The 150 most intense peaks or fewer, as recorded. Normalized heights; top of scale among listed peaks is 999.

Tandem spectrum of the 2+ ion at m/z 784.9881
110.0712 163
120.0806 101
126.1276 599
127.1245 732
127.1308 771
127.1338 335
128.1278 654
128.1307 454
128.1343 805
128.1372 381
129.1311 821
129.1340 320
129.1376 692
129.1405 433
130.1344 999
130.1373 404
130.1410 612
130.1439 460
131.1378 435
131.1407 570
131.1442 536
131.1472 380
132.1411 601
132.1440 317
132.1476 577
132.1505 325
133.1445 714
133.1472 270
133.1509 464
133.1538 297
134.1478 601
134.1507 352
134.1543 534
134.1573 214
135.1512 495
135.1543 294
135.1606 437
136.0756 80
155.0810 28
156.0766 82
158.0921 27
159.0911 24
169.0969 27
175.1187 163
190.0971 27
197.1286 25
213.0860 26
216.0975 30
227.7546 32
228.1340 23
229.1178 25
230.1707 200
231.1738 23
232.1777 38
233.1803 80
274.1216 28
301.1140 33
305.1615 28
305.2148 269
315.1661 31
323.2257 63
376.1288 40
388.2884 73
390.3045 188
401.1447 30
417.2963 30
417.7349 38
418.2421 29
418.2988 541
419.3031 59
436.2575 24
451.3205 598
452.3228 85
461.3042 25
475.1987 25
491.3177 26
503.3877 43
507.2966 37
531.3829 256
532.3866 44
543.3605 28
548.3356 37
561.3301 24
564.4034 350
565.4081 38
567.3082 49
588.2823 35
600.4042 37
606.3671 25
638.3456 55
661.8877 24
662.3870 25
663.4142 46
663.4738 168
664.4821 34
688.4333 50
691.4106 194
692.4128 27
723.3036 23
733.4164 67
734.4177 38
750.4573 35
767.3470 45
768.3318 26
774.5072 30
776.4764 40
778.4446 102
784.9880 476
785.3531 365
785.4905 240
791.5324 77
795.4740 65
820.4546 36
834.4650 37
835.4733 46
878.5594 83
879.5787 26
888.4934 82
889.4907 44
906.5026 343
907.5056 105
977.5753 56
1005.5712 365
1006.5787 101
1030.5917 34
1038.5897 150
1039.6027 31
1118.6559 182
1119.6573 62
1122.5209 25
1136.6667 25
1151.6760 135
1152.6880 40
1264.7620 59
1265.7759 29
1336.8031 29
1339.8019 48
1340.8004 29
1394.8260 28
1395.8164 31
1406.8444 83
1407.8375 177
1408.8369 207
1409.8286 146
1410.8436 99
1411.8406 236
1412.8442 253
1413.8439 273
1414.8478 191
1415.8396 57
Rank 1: (tmtpro)-LLC(cam)SQVLK(tmtpro)
Confidence: high, 99%
Modifications: a TMTpro tag on the N-terminus, carbamidomethylation on C3 and a TMTpro tag on K8; Precursor mass error: -0.0 ppm; Explained intensity: 83%; Bonds covered: 7 of 7; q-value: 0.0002; From protein: COMM domain-containing protein 4 (COMMD4, Q9H0A8); Organism: Homo sapiens
Fragment matches: 126.1276 is reporter, 127.1245 is reporter, 127.1308 is reporter, 127.1338 is reporter, 128.1278 is reporter, 128.1307 is reporter, 128.1343 is reporter, 128.1372 is reporter, 129.1311 is reporter, 129.1340 is reporter, 129.1376 is reporter, 129.1405 is reporter, 130.1344 is reporter, 130.1373 is reporter, 130.1410 is reporter, 130.1439 is reporter, 131.1378 is reporter, 131.1407 is reporter, 131.1442 is reporter, 131.1472 is reporter, 132.1411 is reporter, 132.1440 is reporter, 132.1476 is reporter, 132.1505 is reporter, 133.1445 is reporter, 133.1472 is reporter, 133.1509 is reporter, 133.1538 is reporter, 134.1478 is reporter, 134.1507 is reporter, 134.1543 is reporter, 134.1573 is reporter, 135.1512 is reporter, 135.1543 is reporter, 135.1606 is reporter, 216.0975 is internal-SQ, 228.1340 is internal-QV, 274.1216 is internal-LC(cam), 305.2148 is tag ion, 315.1661 is internal-SQV, 376.1288 is internal-C(cam)SQ, 390.3045 is a1, 418.2988 is b1, 419.3031 is b1 iso1, 451.3205 is y1, 452.3228 is y1 iso1, 475.1987 is internal-C(cam)SQV, 503.3877 is a2, 531.3829 is b2, 532.3866 is b2 iso1, 564.4034 is y2, 565.4081 is y2 iso1, 663.4142 is a3, 663.4738 is y3, 664.4821 is y3 iso1, 691.4106 is b3, 692.4128 is b3 iso1, 774.5072 is y4-NH3, 776.4764 is precursor-NH3^2, 778.4446 is b4, 784.9880 is precursor^2, 785.4905 is precursor^2 iso1, 791.5324 is y4, 878.5594 is y5, 888.4934 is b5-H2O, 889.4907 is b5-H2O iso1, 906.5026 is b5, 907.5056 is b5 iso1, 977.5753 is a6, 1005.5712 is b6, 1006.5787 is b6 iso1, 1038.5897 is y6, 1118.6559 is b7, 1119.6573 is b7 iso1, 1151.6760 is y7, 1152.6880 is y7 iso1

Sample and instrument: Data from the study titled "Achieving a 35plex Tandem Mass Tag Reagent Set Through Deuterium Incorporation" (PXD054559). The sample was sourced from Homo sapiens. Recorded for this sample: material: cells. The sample was digested using trypsin. Fragmentation mode: HCD.